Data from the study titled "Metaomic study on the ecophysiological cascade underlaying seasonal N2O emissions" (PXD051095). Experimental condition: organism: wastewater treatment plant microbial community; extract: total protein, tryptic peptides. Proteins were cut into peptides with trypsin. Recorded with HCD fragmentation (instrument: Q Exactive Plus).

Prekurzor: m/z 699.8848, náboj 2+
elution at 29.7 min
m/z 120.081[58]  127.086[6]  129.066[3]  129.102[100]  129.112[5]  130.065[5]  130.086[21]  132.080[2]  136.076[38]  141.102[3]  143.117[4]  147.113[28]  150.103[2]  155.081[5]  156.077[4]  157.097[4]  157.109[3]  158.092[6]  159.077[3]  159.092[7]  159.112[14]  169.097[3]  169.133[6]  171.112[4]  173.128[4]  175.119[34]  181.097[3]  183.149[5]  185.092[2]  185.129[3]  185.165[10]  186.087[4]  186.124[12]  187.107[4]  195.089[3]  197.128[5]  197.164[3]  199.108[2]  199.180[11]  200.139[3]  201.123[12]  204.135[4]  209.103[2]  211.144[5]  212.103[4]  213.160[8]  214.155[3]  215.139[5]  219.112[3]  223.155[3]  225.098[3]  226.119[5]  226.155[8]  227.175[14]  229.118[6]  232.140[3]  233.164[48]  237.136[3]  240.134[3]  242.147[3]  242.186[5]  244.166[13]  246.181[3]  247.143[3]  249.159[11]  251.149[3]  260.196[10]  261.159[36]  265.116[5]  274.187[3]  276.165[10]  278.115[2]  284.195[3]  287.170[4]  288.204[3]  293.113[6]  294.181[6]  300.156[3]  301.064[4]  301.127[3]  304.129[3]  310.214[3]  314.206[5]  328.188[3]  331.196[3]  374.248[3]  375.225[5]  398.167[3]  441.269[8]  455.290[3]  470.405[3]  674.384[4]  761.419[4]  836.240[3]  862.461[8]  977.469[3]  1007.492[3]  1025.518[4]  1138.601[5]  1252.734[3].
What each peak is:
y1 +K: 147.113
y2 +P: 244.166
y7: 674.384
y8 +S: 761.419
y9 +T: 862.461
y10 +Y: 1025.518
y11 +L: 1138.601
b2 +FL: 261.159
b3 +L: 374.248
y1-H2O: 129.102
y1-NH3: 130.086
y2-H2O: 226.155
a2: 233.164
internal-TGK: 287.170
imm F: 120.081
imm Y: 136.076
Best candidate: FLLYTSGSTGKPK (high)
Modifications: none
Calculated monoisotopic mass: 1397.7555 Da
Mass error: -0.3 ppm
Backbone bonds with an ion: 7 of 12